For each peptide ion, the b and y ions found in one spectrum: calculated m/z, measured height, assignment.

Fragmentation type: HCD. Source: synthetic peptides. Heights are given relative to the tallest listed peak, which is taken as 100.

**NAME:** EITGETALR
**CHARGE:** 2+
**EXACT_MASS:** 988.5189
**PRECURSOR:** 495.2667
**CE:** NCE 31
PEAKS
m/z=175.119, I=10 = y1
m/z=243.134, I=10 = b2
m/z=288.203, I=5 = y2
m/z=359.240, I=12 = y3
m/z=374.203, I=5 = y7²⁺
m/z=460.288, I=43 = y4
m/z=589.330, I=20 = y5
m/z=646.352, I=60 = y6
m/z=747.400, I=100 = y7

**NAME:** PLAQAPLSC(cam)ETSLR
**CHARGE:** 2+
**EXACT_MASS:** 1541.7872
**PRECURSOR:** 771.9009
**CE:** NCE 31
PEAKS
m/z=175.119, I=5 = y1
m/z=211.144, I=23 = b2
m/z=282.181, I=19 = b3
m/z=410.240, I=20 = b4
m/z=476.283, I=3 = y4
m/z=481.277, I=21 = b5
m/z=531.766, I=9 = y9²⁺
m/z=567.285, I=5 = y10²⁺
m/z=605.325, I=1 = y5
m/z=666.832, I=2 = y12²⁺
m/z=765.356, I=4 = y6
m/z=852.388, I=9 = y7
m/z=965.472, I=4 = y8
m/z=1062.525, I=100 = y9
m/z=1133.562, I=31 = y10
m/z=1261.620, I=13 = y11
m/z=1332.658, I=19 = y12
m/z=1445.742, I=2 = y13

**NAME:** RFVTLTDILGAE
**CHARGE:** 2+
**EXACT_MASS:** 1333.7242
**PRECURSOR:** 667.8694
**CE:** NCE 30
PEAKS
m/z=148.060, I=69 = y1
m/z=219.098, I=34 = y2
m/z=276.119, I=23 = y3
m/z=359.716, I=2 = b6²⁺
m/z=389.203, I=18 = y4
m/z=403.245, I=6 = b3
m/z=417.229, I=15 = b7²⁺
m/z=473.771, I=29 = b8²⁺
m/z=502.287, I=5 = y5
m/z=504.293, I=6 = b4
m/z=530.313, I=17 = b9²⁺
m/z=558.824, I=18 = b10²⁺
m/z=594.343, I=2 = b11²⁺
m/z=617.377, I=14 = b5
m/z=718.425, I=7 = b6
m/z=833.452, I=100 = b7
m/z=946.536, I=83 = b8
m/z=1059.620, I=53 = b9
m/z=1116.641, I=33 = b10
m/z=1187.678, I=11 = b11

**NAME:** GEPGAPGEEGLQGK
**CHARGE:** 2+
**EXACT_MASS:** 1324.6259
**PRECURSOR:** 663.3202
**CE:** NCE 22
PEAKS
m/z=187.071, I=1 = b2
m/z=412.183, I=13 = b5
m/z=457.733, I=2 = y9²⁺
m/z=570.288, I=100 = y12²⁺
m/z=914.458, I=22 = y9
m/z=1042.516, I=1 = y11
m/z=1139.569, I=3 = y12

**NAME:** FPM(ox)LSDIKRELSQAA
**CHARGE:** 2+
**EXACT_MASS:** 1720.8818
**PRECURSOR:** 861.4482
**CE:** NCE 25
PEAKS
m/z=739.388, I=50 = y13²⁺
m/z=781.406, I=75 = b13²⁺
m/z=787.914, I=75 = y14²⁺
m/z=816.924, I=100 = b14²⁺